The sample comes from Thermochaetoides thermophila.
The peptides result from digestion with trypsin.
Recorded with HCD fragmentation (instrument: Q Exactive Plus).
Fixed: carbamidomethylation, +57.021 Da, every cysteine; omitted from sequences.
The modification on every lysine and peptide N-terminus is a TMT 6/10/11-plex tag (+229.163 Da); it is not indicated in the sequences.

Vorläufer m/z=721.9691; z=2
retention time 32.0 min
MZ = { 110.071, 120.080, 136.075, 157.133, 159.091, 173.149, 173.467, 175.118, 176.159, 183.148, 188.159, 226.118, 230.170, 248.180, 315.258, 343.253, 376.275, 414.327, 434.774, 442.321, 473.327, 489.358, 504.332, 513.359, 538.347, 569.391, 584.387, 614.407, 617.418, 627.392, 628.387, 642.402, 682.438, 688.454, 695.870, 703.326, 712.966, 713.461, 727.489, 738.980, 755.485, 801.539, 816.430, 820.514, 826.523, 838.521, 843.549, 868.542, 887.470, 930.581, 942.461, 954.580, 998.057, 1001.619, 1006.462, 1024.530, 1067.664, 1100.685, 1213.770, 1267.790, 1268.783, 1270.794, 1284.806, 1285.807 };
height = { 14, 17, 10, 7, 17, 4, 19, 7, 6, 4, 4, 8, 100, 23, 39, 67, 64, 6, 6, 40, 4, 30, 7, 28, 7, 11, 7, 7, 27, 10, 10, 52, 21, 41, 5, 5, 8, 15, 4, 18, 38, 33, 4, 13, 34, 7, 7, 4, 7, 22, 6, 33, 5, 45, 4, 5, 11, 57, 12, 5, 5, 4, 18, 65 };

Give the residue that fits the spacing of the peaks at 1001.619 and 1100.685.
A gap of 99.066 fits valine (V), residue mass 99.068.

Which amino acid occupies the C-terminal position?
K (lysine).

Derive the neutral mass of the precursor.
The m/z less the proton mass (1.00728), all multiplied by 2, is 1441.924 Da.

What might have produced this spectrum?
- IVAELAQLK [99%]

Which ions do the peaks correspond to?
  376.275 y1
  489.358 y2
  617.418 y3
  688.454 y4
  801.539 y5
  930.581 y6
  1001.619 y7
  1100.685 y8
  343.253 b1
  442.321 b2
  513.359 b3
  642.402 b4
  755.485 b5
  826.523 b6
  954.580 b7
  1067.664 b8
  315.258 a1
  414.327 a2
  614.407 a4
  727.489 a5
  712.966 parent-H2O 2+
  713.461 parent-NH3 2+
  230.170 cleaved tag

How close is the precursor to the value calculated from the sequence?
Error in ppm: -2.6 (calculated m/z 721.9710).

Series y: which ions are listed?
y1, y2, y3, y4, y5, y6, y7 and y8.

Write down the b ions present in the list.
b1, b2, b3, b4, b5, b6, b7 and b8.

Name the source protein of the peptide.
Sugar phosphate phosphatase (CTHT_0068600, G0SH40, Chaetomium thermophilum), residues 58 to 66.